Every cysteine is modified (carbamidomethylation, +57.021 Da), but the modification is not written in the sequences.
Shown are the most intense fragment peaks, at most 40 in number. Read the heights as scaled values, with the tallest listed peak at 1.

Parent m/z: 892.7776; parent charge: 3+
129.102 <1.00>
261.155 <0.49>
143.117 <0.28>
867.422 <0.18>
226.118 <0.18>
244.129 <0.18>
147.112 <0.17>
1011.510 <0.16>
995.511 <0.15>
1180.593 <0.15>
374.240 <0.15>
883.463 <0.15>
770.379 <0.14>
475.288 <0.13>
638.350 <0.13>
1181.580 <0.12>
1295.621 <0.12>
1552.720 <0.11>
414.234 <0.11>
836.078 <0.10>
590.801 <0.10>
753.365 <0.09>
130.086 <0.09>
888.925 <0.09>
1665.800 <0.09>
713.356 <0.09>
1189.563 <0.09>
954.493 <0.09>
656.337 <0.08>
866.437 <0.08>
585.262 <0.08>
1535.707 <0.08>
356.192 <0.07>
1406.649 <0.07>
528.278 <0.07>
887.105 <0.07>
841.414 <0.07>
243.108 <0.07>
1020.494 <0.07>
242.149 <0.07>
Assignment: GIKDNQNIQIEQDGQKNDYTLNK (confidence 0.99)
Elemental formula: C112H182N34O42 | Calculated mass: 2675.3151 Da | Error: -1.5 ppm | Explained intensity: 85% | Bond coverage: 18 of 22 | Precursor neutral mass: 2675.311 Da | Order not shown by the fragments: G1-I2, E11-Q12, G14-Q15, N17-D18
Marked peaks:
  147.112 y1
  261.155 y2
  374.240 y3
  475.288 y4
  638.350 y5
  867.422 y7
  995.511 y8
  1180.593 y10
  590.801 y10++
  1295.621 y11
  1552.720 y13
  1665.800 y14
  1189.563 y20++
  836.078 y21+++
  414.234 b4
  528.278 b5
  656.337 b6
  770.379 b7
  883.463 b8
  841.414 b15++
  129.102 y1-H2O
  130.086 y1-NH3
  244.129 y2-NH3
  1406.649 y12-NH3
  1535.707 y13-NH3
  888.925 y15-NH3++
  866.437 b8-NH3
  143.117 a2
  887.105 parent-NH3+++
  242.149 int. IQ
  243.108 int. NQ
  356.192 int. QNI

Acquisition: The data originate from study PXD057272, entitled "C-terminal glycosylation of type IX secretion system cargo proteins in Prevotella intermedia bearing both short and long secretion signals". Sample source (organism): Prevotella intermedia ATCC 25611 = DSM 20706. Peptides were generated by digestion with trypsin. Instrument: Orbitrap Fusion Lumos.